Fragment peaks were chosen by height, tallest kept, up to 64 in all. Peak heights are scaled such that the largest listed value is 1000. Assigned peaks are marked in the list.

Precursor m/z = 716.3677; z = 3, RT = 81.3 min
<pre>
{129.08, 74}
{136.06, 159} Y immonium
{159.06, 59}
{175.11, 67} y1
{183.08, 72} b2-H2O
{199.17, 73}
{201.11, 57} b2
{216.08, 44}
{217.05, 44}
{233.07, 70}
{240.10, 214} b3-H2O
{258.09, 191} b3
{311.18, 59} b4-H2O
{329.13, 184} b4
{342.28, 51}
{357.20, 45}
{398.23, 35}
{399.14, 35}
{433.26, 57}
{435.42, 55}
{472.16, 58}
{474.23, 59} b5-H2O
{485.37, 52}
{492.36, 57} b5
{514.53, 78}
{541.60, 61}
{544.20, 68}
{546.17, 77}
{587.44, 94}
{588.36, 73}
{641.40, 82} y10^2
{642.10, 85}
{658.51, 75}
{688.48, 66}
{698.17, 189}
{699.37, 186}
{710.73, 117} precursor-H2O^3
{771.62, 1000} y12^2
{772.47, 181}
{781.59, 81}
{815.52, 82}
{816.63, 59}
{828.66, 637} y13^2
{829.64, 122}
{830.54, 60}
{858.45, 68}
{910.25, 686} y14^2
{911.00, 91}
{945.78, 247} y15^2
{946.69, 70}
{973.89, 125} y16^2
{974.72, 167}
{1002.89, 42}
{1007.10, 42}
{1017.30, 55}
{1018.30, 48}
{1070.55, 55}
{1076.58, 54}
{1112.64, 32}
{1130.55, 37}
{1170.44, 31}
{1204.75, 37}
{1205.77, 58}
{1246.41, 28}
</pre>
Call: (+42.01)-ASGAYNPYIEIIEQPRQR
Match probability: 0.99
Modifications: acetylation on the N-terminus
Calculated monoisotopic mass: 2146.0807 Da
Cleavages seen: 7 of 17
Protein: Proto-oncogene c-Rel (REL, Q04864)
Neutral mass: 2146.081 Da

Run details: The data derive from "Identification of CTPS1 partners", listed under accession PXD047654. Species: Homo sapiens. Proteolytic enzyme: trypsin. Precursors were fragmented using HCD; instrument: Orbitrap Fusion. Fragment m/z values are accurate only to about 0.5.